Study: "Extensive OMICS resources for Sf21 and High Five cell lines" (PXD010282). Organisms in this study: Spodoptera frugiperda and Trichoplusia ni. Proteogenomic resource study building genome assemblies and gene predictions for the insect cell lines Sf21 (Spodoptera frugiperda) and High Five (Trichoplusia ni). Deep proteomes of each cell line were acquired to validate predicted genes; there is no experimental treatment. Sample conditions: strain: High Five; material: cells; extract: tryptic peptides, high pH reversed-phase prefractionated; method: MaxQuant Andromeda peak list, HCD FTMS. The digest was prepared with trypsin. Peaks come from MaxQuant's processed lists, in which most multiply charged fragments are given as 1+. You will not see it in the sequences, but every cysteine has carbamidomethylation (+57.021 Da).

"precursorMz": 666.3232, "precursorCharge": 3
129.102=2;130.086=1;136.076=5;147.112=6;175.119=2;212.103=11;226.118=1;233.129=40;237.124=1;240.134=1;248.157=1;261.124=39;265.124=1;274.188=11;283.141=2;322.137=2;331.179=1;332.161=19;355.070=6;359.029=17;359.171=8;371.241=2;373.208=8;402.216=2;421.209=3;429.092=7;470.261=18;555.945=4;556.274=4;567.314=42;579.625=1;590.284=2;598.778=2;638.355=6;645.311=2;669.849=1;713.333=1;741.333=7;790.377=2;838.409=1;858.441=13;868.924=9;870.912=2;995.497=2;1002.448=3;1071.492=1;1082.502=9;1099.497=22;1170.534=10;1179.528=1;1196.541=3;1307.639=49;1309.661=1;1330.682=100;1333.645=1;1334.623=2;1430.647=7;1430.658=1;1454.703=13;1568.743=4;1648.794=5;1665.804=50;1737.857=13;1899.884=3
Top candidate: PYAPNFPQSHGYAPPPEK (0.99)
PTMs: none; Formula: C94H129N23O26; Precursor error: -0.1 ppm; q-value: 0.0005; Protein: Phospholipid scramblase (LOC113496467, A0A7E5VT43); Taxon: Trichoplusia ni; Neutral mass: 1995.948 Da
Peak identities: 1665.804 [y15], 1307.639 [y12], 567.314 [y5], 233.129 [a2], 261.124 [b2], 332.161 [b3], 470.261 [y4], 1454.703 [y13], 858.441 [y8], 212.103 [internal PN], 868.924 [y16++], 359.171 [internal PNF], 373.208 [y3], 1430.647 [b13], 638.355 [y6], 147.112 [y1], 1648.794 [y15-NH3], 136.076 [Y immonium], 1568.743 [y14], 421.209 [y8-NH3++], 1196.541 [b11], 1899.884 [y17], 283.141 [internal APN], 129.102 [y1-H2O], 598.778 [b11++], 995.497 [y9], 645.311 [y12-H2O++], 1179.528 [b11-NH3], 226.118 [internal PQ], 130.086 [y1-NH3]